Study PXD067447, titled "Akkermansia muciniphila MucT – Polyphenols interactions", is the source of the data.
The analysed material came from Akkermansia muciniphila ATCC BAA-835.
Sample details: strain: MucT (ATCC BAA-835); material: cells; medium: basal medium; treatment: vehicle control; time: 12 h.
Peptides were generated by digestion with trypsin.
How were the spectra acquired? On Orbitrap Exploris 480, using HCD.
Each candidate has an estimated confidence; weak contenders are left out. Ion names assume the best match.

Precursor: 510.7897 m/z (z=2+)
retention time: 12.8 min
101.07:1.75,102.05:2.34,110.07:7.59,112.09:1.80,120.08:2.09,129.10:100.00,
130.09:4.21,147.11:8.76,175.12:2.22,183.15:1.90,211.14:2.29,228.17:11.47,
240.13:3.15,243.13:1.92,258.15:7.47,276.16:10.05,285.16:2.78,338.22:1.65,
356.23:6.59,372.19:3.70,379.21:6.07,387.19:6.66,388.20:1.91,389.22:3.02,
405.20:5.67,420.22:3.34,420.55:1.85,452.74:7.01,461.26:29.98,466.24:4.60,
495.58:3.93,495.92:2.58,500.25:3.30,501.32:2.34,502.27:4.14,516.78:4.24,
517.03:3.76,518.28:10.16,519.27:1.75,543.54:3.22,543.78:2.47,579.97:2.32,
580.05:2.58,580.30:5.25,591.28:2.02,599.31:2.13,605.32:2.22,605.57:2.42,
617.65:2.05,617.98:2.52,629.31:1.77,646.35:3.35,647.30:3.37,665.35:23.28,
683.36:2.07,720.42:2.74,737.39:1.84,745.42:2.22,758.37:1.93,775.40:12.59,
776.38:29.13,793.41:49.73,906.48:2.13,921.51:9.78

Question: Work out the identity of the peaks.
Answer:
ion	m/z
y1	147.11
y2	276.16
y3	405.20
y4	518.28
y5	665.35
y6	793.41
y7	921.51
y7++	461.26
b2	228.17
b3	356.23
b6	745.42
y1-H2O	129.10
y1-NH3	130.09
y2-H2O	258.15
y3-H2O	387.19
y6-H2O	775.40
y6-NH3	776.38
y6-H2O++	388.20
y7-NH3++	452.74
b2-NH3	211.14
b3-H2O	338.22
int(LE)	243.13
int(QFL)	389.22
immonium Q	101.07
immonium E	102.05
immonium F	120.08

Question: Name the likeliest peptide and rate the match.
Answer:
  VKQFLEEK (confidence 0.99)

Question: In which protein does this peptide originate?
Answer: Redoxin domain protein (Amuc_2173, B2UPV2), residues 104 to 111.

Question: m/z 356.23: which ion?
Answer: The signal at m/z 356.23 corresponds to b3, namely the first 3 residues (VKQ), charge 1+.

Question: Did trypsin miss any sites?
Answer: Cleavage was missed after K2, for a total of 1.

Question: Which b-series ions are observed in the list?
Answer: b2, b3 and b6.